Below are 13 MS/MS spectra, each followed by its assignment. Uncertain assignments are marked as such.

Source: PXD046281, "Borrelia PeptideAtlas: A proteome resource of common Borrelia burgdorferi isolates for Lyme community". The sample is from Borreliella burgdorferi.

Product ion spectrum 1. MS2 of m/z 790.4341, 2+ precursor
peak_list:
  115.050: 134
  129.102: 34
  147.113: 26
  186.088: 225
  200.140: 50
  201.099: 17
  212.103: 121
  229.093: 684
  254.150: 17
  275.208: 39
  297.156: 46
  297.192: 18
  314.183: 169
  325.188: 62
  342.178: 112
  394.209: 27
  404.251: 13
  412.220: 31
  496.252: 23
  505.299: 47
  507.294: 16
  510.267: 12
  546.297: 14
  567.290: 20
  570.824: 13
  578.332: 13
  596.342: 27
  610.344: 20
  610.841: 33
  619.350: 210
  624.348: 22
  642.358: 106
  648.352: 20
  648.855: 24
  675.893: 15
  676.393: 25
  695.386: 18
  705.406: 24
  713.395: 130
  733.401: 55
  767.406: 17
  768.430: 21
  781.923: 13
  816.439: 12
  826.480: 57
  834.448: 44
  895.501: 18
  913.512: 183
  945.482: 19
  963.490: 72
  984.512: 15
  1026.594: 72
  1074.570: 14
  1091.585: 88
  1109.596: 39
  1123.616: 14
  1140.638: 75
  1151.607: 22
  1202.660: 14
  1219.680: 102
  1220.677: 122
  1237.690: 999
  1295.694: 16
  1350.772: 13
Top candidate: unidentified

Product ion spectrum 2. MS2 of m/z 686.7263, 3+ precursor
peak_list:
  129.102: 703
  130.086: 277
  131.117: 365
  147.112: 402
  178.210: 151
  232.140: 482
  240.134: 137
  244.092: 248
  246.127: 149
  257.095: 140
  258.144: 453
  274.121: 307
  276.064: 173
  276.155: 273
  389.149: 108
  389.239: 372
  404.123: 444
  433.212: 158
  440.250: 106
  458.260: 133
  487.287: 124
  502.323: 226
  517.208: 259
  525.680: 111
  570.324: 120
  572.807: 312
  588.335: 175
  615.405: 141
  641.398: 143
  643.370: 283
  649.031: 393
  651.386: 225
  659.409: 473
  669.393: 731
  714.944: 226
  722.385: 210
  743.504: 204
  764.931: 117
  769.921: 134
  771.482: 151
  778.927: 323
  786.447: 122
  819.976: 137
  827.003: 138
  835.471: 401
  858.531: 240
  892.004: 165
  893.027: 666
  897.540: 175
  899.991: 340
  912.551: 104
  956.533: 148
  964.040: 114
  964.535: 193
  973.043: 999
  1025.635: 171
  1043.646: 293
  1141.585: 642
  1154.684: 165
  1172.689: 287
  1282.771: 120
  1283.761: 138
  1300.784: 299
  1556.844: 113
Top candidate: unidentified

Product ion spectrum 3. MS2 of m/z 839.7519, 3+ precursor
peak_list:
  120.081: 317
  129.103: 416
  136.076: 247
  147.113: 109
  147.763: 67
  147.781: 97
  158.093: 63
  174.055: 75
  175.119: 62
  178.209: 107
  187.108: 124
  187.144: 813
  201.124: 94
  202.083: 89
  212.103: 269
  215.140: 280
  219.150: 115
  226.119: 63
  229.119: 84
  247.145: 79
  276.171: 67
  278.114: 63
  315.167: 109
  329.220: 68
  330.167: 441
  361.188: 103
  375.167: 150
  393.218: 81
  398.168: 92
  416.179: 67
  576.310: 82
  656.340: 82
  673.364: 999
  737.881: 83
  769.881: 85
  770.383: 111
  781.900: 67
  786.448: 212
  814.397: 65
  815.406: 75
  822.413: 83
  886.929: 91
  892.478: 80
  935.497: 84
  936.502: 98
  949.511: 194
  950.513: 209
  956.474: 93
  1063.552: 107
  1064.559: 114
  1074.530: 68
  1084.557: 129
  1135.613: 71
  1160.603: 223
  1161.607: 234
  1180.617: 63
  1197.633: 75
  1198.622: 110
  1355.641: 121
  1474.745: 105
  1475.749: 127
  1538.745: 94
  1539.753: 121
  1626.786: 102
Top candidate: unknown

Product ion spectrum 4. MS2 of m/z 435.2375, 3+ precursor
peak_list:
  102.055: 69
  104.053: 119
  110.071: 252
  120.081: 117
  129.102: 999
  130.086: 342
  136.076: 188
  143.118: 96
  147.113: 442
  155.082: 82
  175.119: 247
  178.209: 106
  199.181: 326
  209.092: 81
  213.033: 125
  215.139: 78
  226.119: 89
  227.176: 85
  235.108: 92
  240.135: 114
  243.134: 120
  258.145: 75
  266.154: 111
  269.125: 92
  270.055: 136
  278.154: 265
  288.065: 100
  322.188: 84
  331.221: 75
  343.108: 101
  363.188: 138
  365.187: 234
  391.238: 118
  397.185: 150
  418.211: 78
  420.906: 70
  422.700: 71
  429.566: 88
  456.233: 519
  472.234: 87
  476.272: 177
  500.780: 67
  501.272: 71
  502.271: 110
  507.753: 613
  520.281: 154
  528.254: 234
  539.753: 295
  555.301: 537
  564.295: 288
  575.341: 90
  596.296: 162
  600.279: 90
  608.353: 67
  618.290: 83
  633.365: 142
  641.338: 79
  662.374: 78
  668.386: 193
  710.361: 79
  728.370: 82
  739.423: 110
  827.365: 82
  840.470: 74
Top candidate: (ac)-N(deam)KQEKLELMK, 95%
Precursor error: +4.1 ppm
Fragment assignments:
immonium E	102.055
immonium M	104.053
y1-H2O	129.102
y1-NH3	130.086
y1	147.113
a2	258.145
y2	278.154
y3	391.238
precursor-NH3^3	429.566
y8-H2O^2	500.780
y8-NH3^2	501.272
y4-H2O	502.271
y4	520.281
y5	633.365

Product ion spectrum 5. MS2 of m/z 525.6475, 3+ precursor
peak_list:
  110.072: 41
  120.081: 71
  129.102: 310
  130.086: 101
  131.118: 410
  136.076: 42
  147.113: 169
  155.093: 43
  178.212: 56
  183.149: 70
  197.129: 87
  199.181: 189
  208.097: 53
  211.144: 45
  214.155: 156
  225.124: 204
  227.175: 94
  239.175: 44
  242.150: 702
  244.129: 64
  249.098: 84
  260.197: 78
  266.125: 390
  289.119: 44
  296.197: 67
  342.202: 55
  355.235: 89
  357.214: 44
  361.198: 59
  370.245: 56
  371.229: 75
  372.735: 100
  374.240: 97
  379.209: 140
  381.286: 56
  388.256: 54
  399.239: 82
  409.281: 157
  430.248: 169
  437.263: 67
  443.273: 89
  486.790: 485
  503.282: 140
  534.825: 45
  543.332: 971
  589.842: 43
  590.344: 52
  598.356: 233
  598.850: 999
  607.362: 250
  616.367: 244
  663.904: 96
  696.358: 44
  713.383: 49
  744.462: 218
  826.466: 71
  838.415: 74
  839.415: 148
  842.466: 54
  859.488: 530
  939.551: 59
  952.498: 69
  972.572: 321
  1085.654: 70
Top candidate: KMLNLN(deam)IKLENLK via the M+3 peak, 98%
Fragment assignments:
y1-H2O	129.102
y1-NH3	130.086
y1	147.113
y2	260.197
internal LN(deam)I	342.202
y3-NH3	357.214
internal KLE	371.229
y6^2	372.735
y3	374.240
y8^2	486.790
y4	503.282
y9^2	543.332
y5-H2O	598.356
y5	616.367
y6	744.462
y8	972.572
y9	1085.654

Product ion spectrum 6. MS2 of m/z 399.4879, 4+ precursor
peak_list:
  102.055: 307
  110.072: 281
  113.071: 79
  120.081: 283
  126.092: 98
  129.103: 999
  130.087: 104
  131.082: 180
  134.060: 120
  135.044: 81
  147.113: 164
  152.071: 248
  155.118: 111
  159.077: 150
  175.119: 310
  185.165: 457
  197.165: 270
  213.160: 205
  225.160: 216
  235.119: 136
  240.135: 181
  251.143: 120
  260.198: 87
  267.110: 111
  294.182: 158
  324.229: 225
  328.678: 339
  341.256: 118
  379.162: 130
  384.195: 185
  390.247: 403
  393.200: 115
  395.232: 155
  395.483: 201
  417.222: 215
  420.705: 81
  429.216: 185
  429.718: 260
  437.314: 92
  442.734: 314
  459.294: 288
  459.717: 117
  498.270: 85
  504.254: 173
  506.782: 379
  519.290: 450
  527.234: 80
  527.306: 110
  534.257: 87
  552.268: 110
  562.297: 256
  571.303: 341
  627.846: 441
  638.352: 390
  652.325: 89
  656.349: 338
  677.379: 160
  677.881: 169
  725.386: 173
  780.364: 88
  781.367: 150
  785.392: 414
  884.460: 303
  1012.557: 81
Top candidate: unassigned

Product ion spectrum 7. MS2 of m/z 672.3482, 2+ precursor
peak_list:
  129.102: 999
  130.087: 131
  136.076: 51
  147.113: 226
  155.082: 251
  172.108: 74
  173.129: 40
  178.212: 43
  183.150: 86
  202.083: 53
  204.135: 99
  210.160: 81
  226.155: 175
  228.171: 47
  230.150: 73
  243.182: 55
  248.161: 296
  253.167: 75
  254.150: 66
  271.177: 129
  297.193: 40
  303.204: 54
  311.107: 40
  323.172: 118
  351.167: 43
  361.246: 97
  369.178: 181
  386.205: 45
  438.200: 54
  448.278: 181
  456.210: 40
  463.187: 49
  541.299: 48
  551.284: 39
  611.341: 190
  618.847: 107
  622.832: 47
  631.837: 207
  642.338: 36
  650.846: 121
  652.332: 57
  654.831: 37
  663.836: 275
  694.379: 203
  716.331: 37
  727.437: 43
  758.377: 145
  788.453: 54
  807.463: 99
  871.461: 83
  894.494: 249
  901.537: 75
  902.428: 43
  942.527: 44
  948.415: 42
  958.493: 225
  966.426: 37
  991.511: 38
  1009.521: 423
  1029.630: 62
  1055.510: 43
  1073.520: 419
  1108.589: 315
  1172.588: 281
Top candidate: no peptide assigned

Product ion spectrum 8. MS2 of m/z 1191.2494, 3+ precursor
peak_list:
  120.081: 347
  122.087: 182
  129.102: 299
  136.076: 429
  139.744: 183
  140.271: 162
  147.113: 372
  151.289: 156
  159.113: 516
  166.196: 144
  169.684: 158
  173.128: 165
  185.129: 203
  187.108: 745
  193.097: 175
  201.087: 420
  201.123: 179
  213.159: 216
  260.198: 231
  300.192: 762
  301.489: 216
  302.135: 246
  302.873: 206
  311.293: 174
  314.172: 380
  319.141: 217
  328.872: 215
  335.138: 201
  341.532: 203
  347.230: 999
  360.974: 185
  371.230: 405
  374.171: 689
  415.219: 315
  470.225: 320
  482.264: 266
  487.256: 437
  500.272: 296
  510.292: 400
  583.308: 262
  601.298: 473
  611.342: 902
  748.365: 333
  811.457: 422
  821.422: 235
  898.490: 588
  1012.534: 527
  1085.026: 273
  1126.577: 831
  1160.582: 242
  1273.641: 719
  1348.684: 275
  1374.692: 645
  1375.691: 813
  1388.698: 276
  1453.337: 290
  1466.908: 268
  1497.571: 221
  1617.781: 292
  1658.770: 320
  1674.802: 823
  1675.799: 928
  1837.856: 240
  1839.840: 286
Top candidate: SVIAETPFELNFGLSGAYGNETFNNSSITYSLK via the M+1 peak, 90%
Fragment assignments:
immonium F	120.081
y2-NH3^2	122.087
y1-H2O	129.102
immonium Y	136.076
y1	147.113
a2	159.113
internal LS-CO	173.128
internal IA	185.129
b2	187.108
internal AE	201.087
internal LS	201.123
internal VI	213.159
y2	260.198
b3	300.192
internal AET	302.135
internal IAE	314.172
internal NFG	319.141
internal YGN	335.138
y3	347.230
b4	371.230
internal PFE	374.171
internal IAET	415.219
b5-H2O	482.264
internal PFEL	487.256
b5	500.272
y4	510.292
b6-H2O	583.308
internal PFELN	601.298
y5	611.342
internal PFELNF	748.365
y7	811.457
y8	898.490
y9	1012.534
y10	1126.577
y11	1273.641
b12	1348.684
y12	1374.692
y12 13C	1375.691
y14	1617.781
y15	1674.802
y15 13C	1675.799
y16	1837.856

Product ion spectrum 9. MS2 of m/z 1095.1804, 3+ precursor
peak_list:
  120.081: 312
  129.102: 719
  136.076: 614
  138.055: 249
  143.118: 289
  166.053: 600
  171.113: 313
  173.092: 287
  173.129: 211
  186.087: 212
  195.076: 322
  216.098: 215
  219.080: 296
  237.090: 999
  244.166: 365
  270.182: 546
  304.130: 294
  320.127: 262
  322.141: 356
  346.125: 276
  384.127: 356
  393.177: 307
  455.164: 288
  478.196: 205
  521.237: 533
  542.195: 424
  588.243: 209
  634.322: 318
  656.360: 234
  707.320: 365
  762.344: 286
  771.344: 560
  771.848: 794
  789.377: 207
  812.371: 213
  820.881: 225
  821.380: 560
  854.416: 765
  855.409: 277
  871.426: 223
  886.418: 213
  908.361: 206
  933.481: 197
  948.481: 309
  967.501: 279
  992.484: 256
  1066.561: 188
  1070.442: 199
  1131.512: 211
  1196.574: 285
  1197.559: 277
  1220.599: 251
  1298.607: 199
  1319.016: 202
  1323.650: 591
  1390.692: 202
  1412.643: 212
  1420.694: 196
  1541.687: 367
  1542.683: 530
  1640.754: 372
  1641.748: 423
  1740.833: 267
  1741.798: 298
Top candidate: unidentified

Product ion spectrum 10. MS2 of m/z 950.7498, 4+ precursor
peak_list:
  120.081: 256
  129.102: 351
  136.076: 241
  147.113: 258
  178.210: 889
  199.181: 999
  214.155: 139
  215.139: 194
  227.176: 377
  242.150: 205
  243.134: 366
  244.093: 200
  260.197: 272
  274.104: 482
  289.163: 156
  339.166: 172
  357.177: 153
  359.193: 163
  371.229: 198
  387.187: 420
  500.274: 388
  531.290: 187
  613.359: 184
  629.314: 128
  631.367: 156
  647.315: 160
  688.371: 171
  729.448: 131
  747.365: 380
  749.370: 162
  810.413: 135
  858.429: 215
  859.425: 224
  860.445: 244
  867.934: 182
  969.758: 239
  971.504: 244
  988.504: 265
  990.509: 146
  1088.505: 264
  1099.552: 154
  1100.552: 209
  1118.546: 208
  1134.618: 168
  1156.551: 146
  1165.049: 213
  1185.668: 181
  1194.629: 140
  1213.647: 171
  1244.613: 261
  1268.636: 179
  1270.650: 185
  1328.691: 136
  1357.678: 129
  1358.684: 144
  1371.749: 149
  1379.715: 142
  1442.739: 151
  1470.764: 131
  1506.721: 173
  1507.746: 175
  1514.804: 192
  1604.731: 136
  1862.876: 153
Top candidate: unknown

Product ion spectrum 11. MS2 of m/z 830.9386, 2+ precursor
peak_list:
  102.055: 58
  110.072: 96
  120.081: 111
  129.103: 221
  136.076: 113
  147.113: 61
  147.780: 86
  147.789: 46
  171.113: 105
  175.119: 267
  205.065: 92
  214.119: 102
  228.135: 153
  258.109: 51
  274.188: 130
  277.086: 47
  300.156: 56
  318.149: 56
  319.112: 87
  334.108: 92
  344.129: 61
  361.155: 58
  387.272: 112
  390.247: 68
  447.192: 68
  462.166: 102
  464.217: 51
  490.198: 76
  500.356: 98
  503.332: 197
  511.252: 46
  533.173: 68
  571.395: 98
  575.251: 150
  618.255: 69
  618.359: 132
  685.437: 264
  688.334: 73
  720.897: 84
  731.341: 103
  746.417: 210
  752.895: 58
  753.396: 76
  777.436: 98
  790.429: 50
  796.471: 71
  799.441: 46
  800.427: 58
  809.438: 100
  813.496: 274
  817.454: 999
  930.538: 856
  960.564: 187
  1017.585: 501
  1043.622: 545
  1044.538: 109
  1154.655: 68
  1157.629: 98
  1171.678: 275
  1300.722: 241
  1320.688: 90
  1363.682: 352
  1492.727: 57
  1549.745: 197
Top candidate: (ac)-LGM(ox)EQLIAQDLSKR via the M+1 peak, 99%
Fragment assignments:
immonium E	102.055
y1	175.119
internal GM(ox)	205.065
internal EQ	258.109
internal M(ox)E	277.086
internal GM(ox)E	334.108
y3	390.247
internal GM(ox)EQ	462.166
y4	503.332
y5	618.359
y13-CH4SO^2	720.897
y6	746.417
y13^2	752.895
y13^2 13C	753.396
y7-H2O	799.441
y7-NH3	800.427
y7	817.454
y8	930.538
y9	1043.622
y10-NH3	1154.655
y10	1171.678
y11	1300.722

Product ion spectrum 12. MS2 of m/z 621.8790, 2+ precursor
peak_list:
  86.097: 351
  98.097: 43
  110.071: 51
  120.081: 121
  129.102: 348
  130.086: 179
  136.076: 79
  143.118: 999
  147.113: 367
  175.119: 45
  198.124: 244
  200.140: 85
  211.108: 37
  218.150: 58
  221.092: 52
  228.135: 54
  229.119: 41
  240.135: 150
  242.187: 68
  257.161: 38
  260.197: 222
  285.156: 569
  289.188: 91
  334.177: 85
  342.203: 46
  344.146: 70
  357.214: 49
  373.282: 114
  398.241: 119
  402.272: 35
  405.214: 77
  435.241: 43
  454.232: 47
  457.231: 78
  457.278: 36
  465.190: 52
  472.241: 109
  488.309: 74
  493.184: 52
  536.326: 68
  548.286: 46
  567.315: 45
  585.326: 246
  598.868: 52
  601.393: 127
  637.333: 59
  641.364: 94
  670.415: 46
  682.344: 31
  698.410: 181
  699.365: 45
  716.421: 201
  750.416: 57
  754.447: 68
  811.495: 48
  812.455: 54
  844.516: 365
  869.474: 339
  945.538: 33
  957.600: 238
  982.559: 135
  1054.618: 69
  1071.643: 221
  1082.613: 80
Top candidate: no peptide assigned

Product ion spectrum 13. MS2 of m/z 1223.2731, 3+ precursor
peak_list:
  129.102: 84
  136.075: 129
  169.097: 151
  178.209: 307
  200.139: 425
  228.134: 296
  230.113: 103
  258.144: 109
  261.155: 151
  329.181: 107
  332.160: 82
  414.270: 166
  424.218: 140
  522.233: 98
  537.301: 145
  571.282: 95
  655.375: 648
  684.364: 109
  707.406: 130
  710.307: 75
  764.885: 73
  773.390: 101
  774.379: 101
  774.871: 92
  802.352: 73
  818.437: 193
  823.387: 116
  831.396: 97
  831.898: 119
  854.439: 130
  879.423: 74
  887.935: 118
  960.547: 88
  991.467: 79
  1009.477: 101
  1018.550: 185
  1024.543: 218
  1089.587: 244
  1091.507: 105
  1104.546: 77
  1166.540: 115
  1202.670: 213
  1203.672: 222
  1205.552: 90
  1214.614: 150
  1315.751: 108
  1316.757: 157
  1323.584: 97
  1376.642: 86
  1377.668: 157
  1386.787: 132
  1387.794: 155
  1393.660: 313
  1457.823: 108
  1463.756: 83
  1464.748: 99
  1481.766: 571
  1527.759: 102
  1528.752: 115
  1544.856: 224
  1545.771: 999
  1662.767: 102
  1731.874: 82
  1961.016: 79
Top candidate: unassigned